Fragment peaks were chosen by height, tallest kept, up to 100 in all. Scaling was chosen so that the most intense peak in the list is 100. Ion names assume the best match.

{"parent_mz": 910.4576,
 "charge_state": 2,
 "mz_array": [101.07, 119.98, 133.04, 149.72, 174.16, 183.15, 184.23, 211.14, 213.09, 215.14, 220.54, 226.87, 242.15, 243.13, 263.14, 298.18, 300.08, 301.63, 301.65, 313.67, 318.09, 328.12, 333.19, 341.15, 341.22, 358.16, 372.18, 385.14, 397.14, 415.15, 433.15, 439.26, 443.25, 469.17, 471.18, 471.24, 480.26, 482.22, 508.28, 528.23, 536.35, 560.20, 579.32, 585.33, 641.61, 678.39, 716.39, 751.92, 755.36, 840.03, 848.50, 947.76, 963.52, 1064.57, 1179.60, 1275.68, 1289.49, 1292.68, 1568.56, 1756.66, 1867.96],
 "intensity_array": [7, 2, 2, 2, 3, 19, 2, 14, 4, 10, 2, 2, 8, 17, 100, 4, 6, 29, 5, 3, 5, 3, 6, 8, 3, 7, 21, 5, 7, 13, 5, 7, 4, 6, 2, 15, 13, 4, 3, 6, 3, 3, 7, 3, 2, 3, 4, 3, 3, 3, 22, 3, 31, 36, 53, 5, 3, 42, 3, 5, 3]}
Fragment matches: {"y3 +GTR": 333.19, "y4 +F": 480.26, "y5 +V": 579.32, "y6 +V": 678.39, "y8 +GI": 848.50, "y9 +N[+0.9840]": 963.52, "y10 +T": 1064.57, "y11 +D": 1179.60, "y12 +I": 1292.68, "y14²⁺ +PI": 751.92, "b3 +DDS": 318.09, "b4 +P": 415.15, "b5 +I": 528.23, "b3-H2O": 300.08, "b4-H2O": 397.14, "PI-CO internal": 183.15, "PI internal": 211.14, "SPI internal": 298.18, "PIID internal": 439.26, "IIDT internal": 443.25}
Possible identities:
1. DDSPIIDTN[+0.9840]GIVVFGTR [99%]
Precursor mass error: +0.4 ppm
Share of listed intensity explained: 49%
Backbone bonds with an ion: 11 of 16
Residues whose order the peaks leave open: D1-S3, G10-I11, G15-R17

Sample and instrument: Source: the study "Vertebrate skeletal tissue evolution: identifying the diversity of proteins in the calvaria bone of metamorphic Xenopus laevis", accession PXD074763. Sample: Xenopus laevis. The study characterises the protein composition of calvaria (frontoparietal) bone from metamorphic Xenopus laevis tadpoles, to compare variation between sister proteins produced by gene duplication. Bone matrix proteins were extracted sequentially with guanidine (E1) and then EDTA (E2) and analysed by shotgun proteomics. Sample details: material: calvaria bone (frontoparietal); time: stage NF60 (metamorphic tadpole). The enzyme used for digestion was trypsin. Spectra were acquired on Q Exactive HF-X. Multiply charged fragments may be listed at their singly charged m/z, since the data were charge-deconvoluted.